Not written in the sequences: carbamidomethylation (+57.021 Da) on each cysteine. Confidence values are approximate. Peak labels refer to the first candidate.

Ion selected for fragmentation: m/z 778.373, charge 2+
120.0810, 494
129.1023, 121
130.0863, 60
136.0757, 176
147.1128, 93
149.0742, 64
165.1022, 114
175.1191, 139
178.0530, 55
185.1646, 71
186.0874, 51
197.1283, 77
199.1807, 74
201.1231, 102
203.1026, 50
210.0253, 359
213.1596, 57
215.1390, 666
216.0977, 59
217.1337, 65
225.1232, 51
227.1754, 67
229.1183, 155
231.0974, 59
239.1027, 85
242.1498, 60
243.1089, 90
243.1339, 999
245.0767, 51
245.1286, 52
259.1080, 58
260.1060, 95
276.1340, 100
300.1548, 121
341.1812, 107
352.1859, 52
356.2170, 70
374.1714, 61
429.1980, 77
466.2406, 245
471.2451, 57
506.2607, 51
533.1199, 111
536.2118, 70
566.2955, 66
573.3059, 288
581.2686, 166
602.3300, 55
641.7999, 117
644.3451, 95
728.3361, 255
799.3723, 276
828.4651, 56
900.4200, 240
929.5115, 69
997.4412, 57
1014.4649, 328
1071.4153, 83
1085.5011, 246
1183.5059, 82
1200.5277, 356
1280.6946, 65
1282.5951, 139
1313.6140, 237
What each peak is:
mz,ion
175.1191,y1
466.2406,y3
581.2686,y4
728.3361,y5
799.3723,y6
900.4200,y7
1014.4649,y8
1085.5011,y9
1200.5277,y10
1313.6140,y11
243.1339,b2
356.2170,b3
471.2451,b4
997.4412,y8-NH3
1183.5059,y10-NH3
225.1232,b2-H2O
215.1390,a2
186.0874,int AN
201.1231,int ID-CO
216.0977,int NT
229.1183,int ID
300.1548,int IDA
429.1980,int EIDA
120.0810,Imm-F
136.0757,Imm-Y
Interpretation: LEIDANTAFDQYR (confidence 0.99)
Molecular formula: C68H102N18O24
Calculated mass: 1554.7314 Da
Cleavages seen: 10 of 12
Species: Porites lobata
Precursor neutral mass: 1554.731 Da

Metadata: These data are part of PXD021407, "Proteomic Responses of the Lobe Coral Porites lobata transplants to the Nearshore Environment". The sample was prepared from Porites lobata. Conditions of this sample: material: coral fragment; extract: host S9 post-mitochondrial protein fraction, tryptic digest. The protease here was trypsin. Data were collected with HCD fragmentation on Q Exactive.